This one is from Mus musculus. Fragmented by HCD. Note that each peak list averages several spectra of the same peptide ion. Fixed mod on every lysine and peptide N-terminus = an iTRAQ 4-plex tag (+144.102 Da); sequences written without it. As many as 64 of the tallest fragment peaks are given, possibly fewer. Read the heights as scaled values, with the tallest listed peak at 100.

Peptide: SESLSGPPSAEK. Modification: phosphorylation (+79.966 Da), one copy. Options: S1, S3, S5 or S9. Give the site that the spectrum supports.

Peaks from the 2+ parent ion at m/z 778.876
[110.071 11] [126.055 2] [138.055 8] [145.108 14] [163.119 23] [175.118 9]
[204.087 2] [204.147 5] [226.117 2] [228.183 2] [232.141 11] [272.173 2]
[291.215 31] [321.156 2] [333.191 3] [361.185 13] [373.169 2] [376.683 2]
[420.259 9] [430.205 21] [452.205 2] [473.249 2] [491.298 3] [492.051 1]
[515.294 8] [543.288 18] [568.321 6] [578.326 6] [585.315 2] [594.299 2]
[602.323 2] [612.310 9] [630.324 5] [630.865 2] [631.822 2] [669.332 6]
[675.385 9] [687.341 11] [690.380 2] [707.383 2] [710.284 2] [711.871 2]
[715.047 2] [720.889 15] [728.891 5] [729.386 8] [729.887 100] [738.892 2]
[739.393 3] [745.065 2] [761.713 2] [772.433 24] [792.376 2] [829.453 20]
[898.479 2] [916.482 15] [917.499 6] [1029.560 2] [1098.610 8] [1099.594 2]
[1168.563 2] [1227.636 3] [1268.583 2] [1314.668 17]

The modification sits at S3, so the peptide is SES[Phospho]LSGPPSAEK. Compatible with b1+ at 232.141 and b2+ at 361.185: S3. Not compatible: S1. When tested against y9++ at 515.294, y8+ at 916.482 and y9+ at 1029.560, the placement at S3 holds and the placement at S5 does not. Modification at S3 explains y6+ at 772.433, y7+ at 829.453 and y8+ at 916.482; modification at S9 does not.

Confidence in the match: confident
Interpreted peaks:
p-H3PO4++	729.887
y1+	291.215
y6+	772.433
b3-H3PO4+	430.205
y7+	829.453
b4-H3PO4+	543.288
y8+	916.482
cleaved tag	145.108
b2+	361.185
b6-H3PO4+	687.341
b1+	232.141
y2+	420.259
y5+	675.385
y9++	515.294
y10-H3PO4+	1098.610
y8+ isotope	917.499
y4+	578.326
b5-H3PO4+	630.324
a1+	204.147
a2+	333.191
y11-H3PO4+	1227.636
y3+	491.298
b11-H3PO4+	1168.563
y9+	1029.560
y8-H2O+	898.479
b5-H2O+	710.284